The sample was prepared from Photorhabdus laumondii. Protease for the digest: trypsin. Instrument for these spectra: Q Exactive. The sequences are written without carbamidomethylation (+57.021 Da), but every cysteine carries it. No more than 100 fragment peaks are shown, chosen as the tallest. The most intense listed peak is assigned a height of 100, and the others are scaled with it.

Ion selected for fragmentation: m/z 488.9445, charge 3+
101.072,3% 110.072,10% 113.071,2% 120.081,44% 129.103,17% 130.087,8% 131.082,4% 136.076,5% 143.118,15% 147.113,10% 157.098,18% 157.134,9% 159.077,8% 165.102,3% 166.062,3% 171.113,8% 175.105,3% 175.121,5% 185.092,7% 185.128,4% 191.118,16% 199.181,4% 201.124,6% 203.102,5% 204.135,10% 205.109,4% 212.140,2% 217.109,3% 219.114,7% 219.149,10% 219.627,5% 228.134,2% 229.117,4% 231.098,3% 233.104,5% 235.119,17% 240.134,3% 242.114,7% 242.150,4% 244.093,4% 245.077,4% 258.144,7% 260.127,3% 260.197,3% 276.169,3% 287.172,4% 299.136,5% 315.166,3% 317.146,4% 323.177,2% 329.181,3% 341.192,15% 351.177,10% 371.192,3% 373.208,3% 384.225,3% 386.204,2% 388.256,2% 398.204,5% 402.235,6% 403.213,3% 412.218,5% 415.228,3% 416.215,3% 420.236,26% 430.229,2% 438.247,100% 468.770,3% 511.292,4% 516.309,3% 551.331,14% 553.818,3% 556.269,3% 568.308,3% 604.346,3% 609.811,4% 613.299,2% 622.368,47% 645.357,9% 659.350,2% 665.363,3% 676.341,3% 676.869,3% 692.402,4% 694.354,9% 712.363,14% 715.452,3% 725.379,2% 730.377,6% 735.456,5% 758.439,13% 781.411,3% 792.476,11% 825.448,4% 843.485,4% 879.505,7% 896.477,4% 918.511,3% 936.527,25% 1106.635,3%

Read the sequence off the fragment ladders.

Neutral mass 1463.812 Da (precursor m/z 488.9445, 3+).

The y series goes from the C-terminus, and its starting value is water plus a proton (19.018):
y1 147.113: +128.095 = K
y2 204.135: +57.022 = G
y3 341.192: +137.057 = H
y4 438.247: +97.055 = P
y5 551.331: +113.084 = L/I
y6 622.368: +71.037 = A
y7 735.456: +113.088 = L/I
y8 792.476: +57.020 = G
y9 879.505: +87.029 = S
y10 936.527: +57.022 = G
y12 1106.635: +170.108 = a gap consistent with A + V, or G + L/I
What remains between the final y ion and the whole peptide (MH+)? 358.18 = an unresolved gap

Start at 1.007 (a proton) and follow the b series from the N-terminus:
b ion 157.098: +156.091 = a gap consistent with R, or G + V
b ion 258.144: +101.046 = T
b ion 416.215: +158.071 = a gap consistent with A + S, or G + T
b ion 730.377: +314.162 = a gap consistent with K + W

From b 258.144, y 1106.635 and the neutral mass: 101.05 = T
From b 416.215, y 1106.635 and the neutral mass: 57.02 = G
From b 416.215, y 936.527 and the neutral mass: 113.08 = L/I

Combined: [156.091]TTGLGSGLALPHGK. These steps give only the mass of each gap. Mass does not tell L from I, so L stands for either.

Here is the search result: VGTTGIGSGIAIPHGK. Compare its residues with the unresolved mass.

156.091: VG, 156.090 by calculation
The whole peptide comes to 1463.810 Da, against 1463.812 measured.

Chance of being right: 99%
Labelled peaks: 110.072 = imm H, 129.103 = a2, 130.087 = y1-NH3, 131.082 = internal GT-CO, 143.118 = internal GI-CO, 147.113 = y1, 157.098 = b2, 157.134 = internal IA-CO, 159.077 = internal GT, 171.113 = internal GI, 175.105 = internal TT-CO, 185.092 = internal TT-H2O, 185.128 = internal IA, 203.102 = internal TT, 204.135 = y2, 219.627 = y4++, 228.134 = internal GIG, 235.119 = internal PH, 240.134 = b3-H2O, 242.114 = internal GTT-H2O, 242.150 = internal GIA, 258.144 = b3, 260.127 = internal GTT, 276.169 = y5++, 315.166 = internal GIGS, 317.146 = internal GTTG, 329.181 = internal TGIG, 341.192 = y3, 373.208 = internal TTGI, 398.204 = b5-H2O, 416.215 = b5, 420.236 = y4-H2O, 438.247 = y4, 468.770 = y10++, 511.292 = b6-H2O, 516.309 = y11-H2O++, 551.331 = y5, 553.818 = y12++, 568.308 = b7-H2O, 604.346 = y13++, 622.368 = y6, 712.363 = b9-H2O, 730.377 = b9, 735.456 = y7, 792.476 = y8, 825.448 = b10-H2O, 879.505 = y9, 896.477 = b11-H2O, 918.511 = y10-H2O, 936.527 = y10, 1106.635 = y12